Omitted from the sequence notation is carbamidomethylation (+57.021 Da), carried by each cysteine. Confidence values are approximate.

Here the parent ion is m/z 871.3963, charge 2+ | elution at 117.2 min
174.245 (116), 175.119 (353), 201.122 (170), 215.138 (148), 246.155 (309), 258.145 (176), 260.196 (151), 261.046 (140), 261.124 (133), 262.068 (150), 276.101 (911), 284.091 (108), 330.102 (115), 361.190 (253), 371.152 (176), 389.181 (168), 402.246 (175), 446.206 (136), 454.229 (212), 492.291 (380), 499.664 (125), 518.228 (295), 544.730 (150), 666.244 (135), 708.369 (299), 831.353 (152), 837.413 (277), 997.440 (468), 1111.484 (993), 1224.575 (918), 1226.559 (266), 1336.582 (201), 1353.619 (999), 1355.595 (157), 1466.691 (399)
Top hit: GAM(+15.99)IELNCETDFVAR
Match confidence: very strong
Close rivals: -
PTMs: oxidation on M3 | Formula: C72H116N20O26S2 | Calculated monoisotopic mass: 1740.7811 Da | Precursor mass error: -1.8 ppm | Intensity explained: 73% | Backbone bonds with an ion: 10 of 14 | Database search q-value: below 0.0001 | Protein match: Elongation factor Ts (tsf, O66930) | Species: Aquifex aeolicus | Observed mass: 1740.778 Da | Order not fixed by the main ion series: G1-M3, T10-D11, F12-V13
Labelled peaks: 1353.62 = y11, 1111.48 = y9, 1224.58 = y10, 276.10 = b3, 997.44 = y8, 1466.69 = y12, 492.29 = y4, 175.12 = y1, 246.16 = y2, 708.37 = y6, 518.23 = b5, 837.41 = y7, 361.19 = a4, 454.23 = b5-CH4SO, 1336.58 = y11-NH3, 389.18 = b4, 261.12 = int M(+15.99)I

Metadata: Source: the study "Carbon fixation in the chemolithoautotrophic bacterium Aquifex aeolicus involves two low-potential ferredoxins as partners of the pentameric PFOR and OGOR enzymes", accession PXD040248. organism=Aquifex aeolicus. Sample details: strain: VF5; material: cells; medium: SME mineral medium with thiosulfate under H2/CO2; time: late exponential phase; extract: total protein extract (5% SDS), S-Trap digestion. Peptides were generated by digestion with trypsin. Fragment spectra were generated by HCD and measured on Q Exactive.